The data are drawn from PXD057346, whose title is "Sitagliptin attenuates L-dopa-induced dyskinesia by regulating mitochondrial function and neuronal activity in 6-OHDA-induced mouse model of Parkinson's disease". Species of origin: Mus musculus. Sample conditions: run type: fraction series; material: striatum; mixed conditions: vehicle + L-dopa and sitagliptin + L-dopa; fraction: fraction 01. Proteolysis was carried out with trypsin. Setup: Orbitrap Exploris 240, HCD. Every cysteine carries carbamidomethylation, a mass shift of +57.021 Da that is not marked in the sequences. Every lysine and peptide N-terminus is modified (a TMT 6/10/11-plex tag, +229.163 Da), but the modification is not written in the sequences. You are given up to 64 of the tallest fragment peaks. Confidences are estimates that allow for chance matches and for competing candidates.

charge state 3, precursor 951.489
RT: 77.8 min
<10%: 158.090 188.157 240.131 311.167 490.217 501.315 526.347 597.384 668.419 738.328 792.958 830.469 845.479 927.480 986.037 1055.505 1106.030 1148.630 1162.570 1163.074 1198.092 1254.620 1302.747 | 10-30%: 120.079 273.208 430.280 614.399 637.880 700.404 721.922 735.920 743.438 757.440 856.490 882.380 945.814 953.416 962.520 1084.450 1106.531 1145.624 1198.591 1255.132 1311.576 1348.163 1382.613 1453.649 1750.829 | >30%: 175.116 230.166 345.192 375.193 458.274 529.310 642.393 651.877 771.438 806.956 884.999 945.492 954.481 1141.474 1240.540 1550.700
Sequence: DIAITSDKPAAAVGMAGSFTDAER
Match confidence: 99%
Mods: only the fixed ones
Chemical formula: C117[13C]8H204N30[15N]2O41S
Calculated monoisotopic mass: 2851.4792 Da
Matched intensity: 91%
Source protein: Kinesin-1 heavy chain (Kif5b, Q61768)
Residues: 395-418
Protein's organism: Mus musculus
Order not shown by the fragments: G17-S18, F19-T20, A22-E23
Marked peaks:
  230.166 cleaved tag
  945.492 b7
  375.193 y3
  529.310 b3
  345.192 b1
  1550.700 y16
  175.116 y1
  1141.474 y11
  954.481 y17++
  642.393 b4
  651.877 b8++
  458.274 b2
  806.956 b12++
  771.438 b11++
  1240.540 y12
  884.999 b14++
  430.280 a2
  735.920 b10++
  1311.576 y13
  743.438 b5
  1382.613 y14
  882.380 y8
  953.416 y9
  856.490 b13++
  1106.531 y20++ 13C
  1453.649 y15
  1255.132 y23++ 13C
  1198.591 y22++ 13C
  700.404 b9++
  614.399 a4
  120.079 immonium F
  1084.450 y10
  945.814 parent-NH3+++
  1106.030 y20++
  1163.074 y21++ 13C
  311.167 PAAA internal
  830.469 b6
  158.090 y1-NH3
  1055.505 y19++
  526.347 KPA internal
  501.315 a3
  240.131 PAA internal
  597.384 KPAA internal
  490.217 y4
  986.037 b16++
  1198.092 y22++
  927.480 b7-H2O
  1254.620 y23++
  738.328 y6
  1162.570 y21++
  1302.747 b8